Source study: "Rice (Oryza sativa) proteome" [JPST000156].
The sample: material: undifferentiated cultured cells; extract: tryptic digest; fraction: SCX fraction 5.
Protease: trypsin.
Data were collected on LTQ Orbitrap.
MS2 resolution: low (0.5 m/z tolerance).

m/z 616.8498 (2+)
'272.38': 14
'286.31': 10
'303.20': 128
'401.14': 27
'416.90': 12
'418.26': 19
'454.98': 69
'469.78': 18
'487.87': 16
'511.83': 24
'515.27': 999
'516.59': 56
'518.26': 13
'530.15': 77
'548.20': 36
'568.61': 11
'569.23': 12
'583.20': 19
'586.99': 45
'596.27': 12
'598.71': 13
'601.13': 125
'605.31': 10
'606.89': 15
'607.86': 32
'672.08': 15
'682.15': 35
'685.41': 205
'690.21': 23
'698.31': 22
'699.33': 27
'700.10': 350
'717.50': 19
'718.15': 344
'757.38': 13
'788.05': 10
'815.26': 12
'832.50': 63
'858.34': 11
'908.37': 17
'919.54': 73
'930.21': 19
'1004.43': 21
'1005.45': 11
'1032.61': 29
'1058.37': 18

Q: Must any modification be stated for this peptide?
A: None.

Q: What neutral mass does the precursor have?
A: Computed: 1231.685 Da. Method: (m/z − 1.00728) × 2.

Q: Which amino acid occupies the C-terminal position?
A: Arginine, i.e. R.

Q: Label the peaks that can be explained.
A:
303.20,y2
418.26,y3
515.27,y4
548.20,b5
607.86,p-H2O^2
685.41,y6
832.50,y7
919.54,y8
1032.61,y9

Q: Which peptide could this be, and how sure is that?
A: {"SILSFAVPDQR": "99%"}

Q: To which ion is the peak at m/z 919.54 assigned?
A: Peak m/z 919.54 -> y8: the last 8 residues (SFAVPDQR), charge 1+.

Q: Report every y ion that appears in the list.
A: y2, y3, y4, y6, y7, y8 and y9.

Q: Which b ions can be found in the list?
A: b5.

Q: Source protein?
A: Mitochondrial outer membrane protein porin 1 (VDAC1, Q6K548), residues 91 to 101; it is shared, with other genes numbering 2.